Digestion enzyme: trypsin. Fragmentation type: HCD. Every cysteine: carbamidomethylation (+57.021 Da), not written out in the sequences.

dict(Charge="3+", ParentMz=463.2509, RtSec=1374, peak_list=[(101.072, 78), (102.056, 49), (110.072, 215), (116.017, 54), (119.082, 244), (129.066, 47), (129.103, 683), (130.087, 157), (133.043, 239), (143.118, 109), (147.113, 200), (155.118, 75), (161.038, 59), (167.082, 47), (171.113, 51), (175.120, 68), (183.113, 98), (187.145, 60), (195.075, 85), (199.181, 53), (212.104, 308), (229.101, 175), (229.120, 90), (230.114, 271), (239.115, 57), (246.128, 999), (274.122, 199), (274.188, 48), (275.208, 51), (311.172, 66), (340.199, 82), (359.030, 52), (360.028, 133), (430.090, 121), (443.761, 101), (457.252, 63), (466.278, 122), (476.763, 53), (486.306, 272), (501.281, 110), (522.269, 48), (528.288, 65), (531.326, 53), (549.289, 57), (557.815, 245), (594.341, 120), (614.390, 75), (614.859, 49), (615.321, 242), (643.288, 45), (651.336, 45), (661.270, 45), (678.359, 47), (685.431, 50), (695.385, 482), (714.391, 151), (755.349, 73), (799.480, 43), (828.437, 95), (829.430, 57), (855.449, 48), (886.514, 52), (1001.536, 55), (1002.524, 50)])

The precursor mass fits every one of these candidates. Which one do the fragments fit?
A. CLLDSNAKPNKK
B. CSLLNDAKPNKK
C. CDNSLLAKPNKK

A
Tally of matched b and y ions: 12 for A, 5 for B and 5 for C.

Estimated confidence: 0.99
Ions assigned: y1 at 147.113, y2 at 275.208, y4 at 486.306, y5 at 614.390, y6 at 685.431, y7 at 799.480, y8 at 886.514, y8^2+ at 443.761, y9 at 1001.536, y9^2+ at 501.281, y10^2+ at 557.815, b2 at 274.122, y1-H2O at 129.103, y1-NH3 at 130.087, a1 at 133.043, a2 at 246.128, precursor-H2O^3+ at 457.252, KPN internal at 340.199